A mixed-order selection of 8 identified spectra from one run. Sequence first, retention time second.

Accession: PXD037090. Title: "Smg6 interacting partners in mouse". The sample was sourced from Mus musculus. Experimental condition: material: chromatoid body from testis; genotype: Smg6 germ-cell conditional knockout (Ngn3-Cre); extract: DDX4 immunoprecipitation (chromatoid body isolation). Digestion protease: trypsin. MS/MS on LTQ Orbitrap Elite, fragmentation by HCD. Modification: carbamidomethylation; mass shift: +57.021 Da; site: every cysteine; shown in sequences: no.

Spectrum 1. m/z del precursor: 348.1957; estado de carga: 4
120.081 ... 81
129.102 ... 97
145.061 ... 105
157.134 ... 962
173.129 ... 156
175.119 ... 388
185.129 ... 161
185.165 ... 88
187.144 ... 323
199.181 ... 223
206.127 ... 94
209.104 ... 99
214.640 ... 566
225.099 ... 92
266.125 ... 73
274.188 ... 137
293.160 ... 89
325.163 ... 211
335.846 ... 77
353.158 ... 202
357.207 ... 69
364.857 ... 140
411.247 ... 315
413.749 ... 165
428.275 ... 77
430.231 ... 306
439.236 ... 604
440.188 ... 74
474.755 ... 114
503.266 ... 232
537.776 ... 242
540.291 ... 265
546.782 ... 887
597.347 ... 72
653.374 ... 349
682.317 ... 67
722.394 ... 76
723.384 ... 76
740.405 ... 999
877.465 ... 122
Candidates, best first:
1) ALISGAHSLEHVR	very high
Annotation:
mz,ion
145.06,SG internal
157.13,a2
175.12,y1
185.13,b2
206.13,y3^2+
209.10,AH internal
225.10,HS internal
266.13,GAH internal
274.19,y2
293.16,y7^3+
335.85,y9^3+
353.16,SGAH internal
364.86,y10^3+
411.25,y3
430.23,y7-H2O^2+
439.24,y7^2+
474.76,y8^2+
503.27,y9^2+
537.78,y10-H2O^2+
540.29,y4
546.78,y10^2+
653.37,y5
722.39,y6-H2O
723.38,y6-NH3
740.41,y6
877.47,y7
RT (min): 11.5

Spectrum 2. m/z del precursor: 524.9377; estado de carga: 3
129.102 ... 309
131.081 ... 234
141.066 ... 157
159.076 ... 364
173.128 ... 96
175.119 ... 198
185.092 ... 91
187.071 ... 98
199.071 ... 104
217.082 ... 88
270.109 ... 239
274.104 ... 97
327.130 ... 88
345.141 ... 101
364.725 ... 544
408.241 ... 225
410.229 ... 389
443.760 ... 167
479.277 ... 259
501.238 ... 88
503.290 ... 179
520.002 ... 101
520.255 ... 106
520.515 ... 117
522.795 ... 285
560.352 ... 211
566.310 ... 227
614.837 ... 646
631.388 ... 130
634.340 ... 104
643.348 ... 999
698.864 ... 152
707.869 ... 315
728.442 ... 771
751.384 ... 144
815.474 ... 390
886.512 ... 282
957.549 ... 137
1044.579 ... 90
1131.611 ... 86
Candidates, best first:
1) ASEGPSSAASPAGTVKR	very high
Annotation:
mz,ion
131.08,a2
141.07,b2-H2O
159.08,b2
175.12,y1
185.09,PS internal
187.07,EG internal
199.07,SE-H2O internal
217.08,SE internal
270.11,b3-H2O
274.10,SEG internal
327.13,b4-H2O
345.14,b4
364.73,y7^2+
408.24,y8^2+
443.76,y9^2+
479.28,y10^2+
522.80,y11^2+
560.35,y5
566.31,y12^2+
614.84,y13^2+
631.39,y6
634.34,y14-H2O^2+
643.35,y14^2+
698.86,y15-H2O^2+
707.87,y15^2+
728.44,y7
751.38,y16^2+
815.47,y8
886.51,y9
957.55,y10
1044.58,y11
1131.61,y12
RT (min): 8.4

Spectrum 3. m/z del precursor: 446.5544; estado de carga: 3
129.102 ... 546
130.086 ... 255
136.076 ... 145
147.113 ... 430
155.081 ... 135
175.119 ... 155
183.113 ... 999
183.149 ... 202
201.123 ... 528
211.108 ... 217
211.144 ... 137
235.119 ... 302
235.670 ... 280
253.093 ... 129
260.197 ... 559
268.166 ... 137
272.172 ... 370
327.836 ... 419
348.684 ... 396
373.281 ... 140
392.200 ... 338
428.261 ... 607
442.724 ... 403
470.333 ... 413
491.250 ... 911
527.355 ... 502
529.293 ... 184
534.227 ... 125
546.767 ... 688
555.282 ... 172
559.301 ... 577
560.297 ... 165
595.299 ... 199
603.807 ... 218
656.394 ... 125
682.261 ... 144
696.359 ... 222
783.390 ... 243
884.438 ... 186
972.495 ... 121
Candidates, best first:
1) MPHDSNEGPILK	very high
Annotation:
mz,ion
129.10,y1-H2O
130.09,y1-NH3
147.11,y1
235.67,y4^2+
260.20,y2
268.17,GPI internal
373.28,y3
470.33,y4
527.36,y5
546.77,y10-NH3^2+
555.28,y10^2+
595.30,y11-NH3^2+
603.81,y11^2+
656.39,y6
682.26,b6
972.50,y9
RT (min): 10.4

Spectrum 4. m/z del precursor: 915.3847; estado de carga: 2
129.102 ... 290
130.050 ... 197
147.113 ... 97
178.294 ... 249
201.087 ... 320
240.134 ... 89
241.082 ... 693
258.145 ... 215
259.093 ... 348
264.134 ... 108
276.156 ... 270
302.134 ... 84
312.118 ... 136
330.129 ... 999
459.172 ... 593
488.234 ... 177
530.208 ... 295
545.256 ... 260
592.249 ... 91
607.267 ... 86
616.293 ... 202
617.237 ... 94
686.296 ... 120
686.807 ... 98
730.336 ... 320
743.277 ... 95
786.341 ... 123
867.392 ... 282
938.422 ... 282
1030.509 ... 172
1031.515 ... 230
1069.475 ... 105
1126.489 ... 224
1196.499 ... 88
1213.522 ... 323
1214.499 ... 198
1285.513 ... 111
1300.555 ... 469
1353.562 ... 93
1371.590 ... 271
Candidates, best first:
1) (+42.01)-SEAEASSGMAHNAGPDEK	very high
Annotation:
mz,ion
129.10,y1-H2O
130.05,b1
147.11,y1
201.09,EA internal
241.08,b2-H2O
258.15,y2-H2O
259.09,b2
276.16,y2
302.13,a3
312.12,b3-H2O
330.13,b3
459.17,b4
488.23,y4
530.21,b5
545.26,y5
607.27,y12^2+
616.29,y6
617.24,b6
686.30,y14^2+
730.34,y7
743.28,b8-H2O
786.34,y16^2+
867.39,y8
938.42,y9
1069.48,y10
1126.49,y11
1196.50,y12-NH3
1213.52,y12
1285.51,b13
1300.56,y13
1371.59,y14
RT (min): 10.3

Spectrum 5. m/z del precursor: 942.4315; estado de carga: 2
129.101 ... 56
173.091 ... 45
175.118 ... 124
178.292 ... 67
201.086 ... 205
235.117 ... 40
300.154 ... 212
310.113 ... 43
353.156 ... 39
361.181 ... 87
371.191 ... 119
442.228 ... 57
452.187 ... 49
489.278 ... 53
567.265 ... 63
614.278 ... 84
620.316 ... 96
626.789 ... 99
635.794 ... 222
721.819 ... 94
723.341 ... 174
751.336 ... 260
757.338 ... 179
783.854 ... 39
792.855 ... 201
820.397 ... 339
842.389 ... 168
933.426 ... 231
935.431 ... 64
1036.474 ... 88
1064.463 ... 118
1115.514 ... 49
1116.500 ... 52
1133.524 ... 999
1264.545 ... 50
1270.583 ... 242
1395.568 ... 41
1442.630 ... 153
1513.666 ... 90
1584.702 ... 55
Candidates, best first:
1) AEVAAGDHPTDAEMKGER	very high
Annotation:
mz,ion
173.09,a2
175.12,y1
201.09,b2
235.12,HP internal
300.15,b3
310.11,GDH internal
361.18,y3
371.19,b4
442.23,b5
489.28,y4
567.27,y10^2+
614.28,b7
620.32,y5
626.79,y11-H2O^2+
635.79,y11^2+
721.82,y13^2+
723.34,a8
751.34,b8
757.34,y14^2+
783.85,y15-H2O^2+
792.86,y15^2+
820.40,y7
842.39,y16^2+
933.43,parent-H2O^2+
935.43,y8
1036.47,y9
1064.46,b11
1115.51,y10-H2O
1116.50,y10-NH3
1133.52,y10
1264.55,b13
1270.58,y11
1442.63,y13
1513.67,y14
1584.70,y15
RT (min): 8.8

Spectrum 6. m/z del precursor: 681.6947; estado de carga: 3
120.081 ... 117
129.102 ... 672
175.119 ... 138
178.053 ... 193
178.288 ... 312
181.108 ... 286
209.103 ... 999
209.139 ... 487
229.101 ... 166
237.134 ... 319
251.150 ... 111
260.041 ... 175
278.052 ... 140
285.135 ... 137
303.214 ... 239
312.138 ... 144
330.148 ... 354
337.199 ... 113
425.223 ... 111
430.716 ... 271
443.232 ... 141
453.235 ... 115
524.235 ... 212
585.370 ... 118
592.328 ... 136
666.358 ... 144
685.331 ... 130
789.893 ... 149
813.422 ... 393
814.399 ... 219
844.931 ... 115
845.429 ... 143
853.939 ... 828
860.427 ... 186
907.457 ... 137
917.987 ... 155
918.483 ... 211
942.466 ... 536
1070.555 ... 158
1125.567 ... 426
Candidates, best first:
1) HAKPPDVDLKEFFTDRK	very high
Annotation:
mz,ion
120.08,imm F
129.10,y1-H2O
181.11,a2
209.10,b2
303.21,y2
337.20,b3
430.72,b8^2+
524.24,PPDVD internal
592.33,y9^2+
666.36,y5
813.42,y6
844.93,y14-H2O^2+
845.43,y14-NH3^2+
853.94,y14^2+
860.43,b8
917.99,y15^2+
918.48,y15^2+ 13C
942.47,y7
1070.56,y8
RT (min): 18.0

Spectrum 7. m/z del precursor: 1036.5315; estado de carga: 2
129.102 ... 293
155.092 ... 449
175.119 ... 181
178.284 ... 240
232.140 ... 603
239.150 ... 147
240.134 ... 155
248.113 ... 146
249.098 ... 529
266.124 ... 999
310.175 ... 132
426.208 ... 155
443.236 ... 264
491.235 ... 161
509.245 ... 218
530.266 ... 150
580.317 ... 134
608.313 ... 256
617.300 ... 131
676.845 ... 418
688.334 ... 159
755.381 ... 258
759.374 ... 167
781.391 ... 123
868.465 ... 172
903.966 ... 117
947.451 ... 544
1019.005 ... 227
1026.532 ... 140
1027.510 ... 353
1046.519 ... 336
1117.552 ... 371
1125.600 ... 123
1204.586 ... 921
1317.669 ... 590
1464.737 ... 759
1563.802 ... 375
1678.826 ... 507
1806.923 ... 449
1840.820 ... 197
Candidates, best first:
1) HQKDVFLSAVSTAASSPGNR	very high
Annotation:
mz,ion
175.12,y1
248.11,b2-H2O
249.10,b2-NH3
266.12,b2
426.21,y4-NH3
443.24,y4
491.24,b4-H2O
509.25,b4
530.27,y5
580.32,a5
608.31,b5
617.30,y6
688.33,y7
755.38,b6
759.37,y8
868.47,b7
903.97,y18^2+
947.45,y10
1026.53,b9
1046.52,y11
1117.55,y12
1125.60,b10
1204.59,y13
1317.67,y14
1464.74,y15
1563.80,y16
1678.83,y17
1806.92,y18
RT (min): 16.5

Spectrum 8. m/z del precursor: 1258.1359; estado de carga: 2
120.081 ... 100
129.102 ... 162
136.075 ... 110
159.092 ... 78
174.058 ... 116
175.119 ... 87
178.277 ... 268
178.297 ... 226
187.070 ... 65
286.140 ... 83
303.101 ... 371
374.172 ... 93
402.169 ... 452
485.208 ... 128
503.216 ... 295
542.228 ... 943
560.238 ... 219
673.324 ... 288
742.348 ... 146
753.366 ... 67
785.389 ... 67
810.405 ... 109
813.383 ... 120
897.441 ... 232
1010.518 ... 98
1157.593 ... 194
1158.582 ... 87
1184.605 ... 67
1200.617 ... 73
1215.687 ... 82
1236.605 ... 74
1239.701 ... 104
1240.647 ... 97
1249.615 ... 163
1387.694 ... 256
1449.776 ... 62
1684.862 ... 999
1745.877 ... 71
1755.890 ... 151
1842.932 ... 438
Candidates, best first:
1) (+42.01)-MEVTGISAPTVMVFISSSLNSFR	very high
Annotation:
mz,ion
120.08,imm F
174.06,b1
175.12,y1
303.10,b2
374.17,a3
402.17,b3
485.21,b4-H2O
503.22,b4
542.23,b5-H2O
560.24,b5
673.32,b6
742.35,b7-H2O
810.41,y7
813.38,b8-H2O
897.44,y8
1010.52,y9
1157.59,y10
1249.62,parent-NH3^2+
1387.69,y12
1684.86,y15
1755.89,y16
1842.93,y17
RT (min): 38.6